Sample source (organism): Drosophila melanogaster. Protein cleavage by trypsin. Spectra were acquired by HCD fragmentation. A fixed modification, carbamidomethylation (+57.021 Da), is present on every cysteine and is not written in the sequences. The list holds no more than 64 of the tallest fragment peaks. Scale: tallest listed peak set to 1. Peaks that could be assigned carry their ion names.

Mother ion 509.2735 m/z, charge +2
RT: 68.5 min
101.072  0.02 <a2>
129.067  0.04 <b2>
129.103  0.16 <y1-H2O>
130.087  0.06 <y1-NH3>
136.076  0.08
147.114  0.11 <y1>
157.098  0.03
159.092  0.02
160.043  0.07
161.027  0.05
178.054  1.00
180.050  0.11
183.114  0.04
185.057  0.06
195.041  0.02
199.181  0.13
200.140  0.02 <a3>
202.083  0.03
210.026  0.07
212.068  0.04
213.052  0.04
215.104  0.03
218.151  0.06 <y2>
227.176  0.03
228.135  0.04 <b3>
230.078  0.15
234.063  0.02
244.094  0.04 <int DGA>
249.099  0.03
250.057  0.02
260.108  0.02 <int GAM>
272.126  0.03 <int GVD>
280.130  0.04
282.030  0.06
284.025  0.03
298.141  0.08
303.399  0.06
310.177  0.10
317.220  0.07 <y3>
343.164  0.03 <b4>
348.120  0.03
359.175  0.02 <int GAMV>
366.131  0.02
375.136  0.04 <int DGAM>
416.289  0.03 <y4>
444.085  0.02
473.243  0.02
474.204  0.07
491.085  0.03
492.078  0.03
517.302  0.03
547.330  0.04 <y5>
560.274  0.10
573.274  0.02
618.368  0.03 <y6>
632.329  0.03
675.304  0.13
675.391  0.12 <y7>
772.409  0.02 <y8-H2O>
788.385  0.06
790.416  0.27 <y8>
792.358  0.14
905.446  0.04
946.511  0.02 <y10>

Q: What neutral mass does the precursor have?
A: 1016.532 Da, which is the difference m/z − 1.00728 multiplied by 2.

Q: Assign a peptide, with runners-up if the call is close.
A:
  AGVDGAMVVAK | near certain, 99%

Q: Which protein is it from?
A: Heat shock protein 60A (Hsp60A, O02649), residues 479 to 489; number of other genes with the same peptide: 1.

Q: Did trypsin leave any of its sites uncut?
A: The peptide contains none.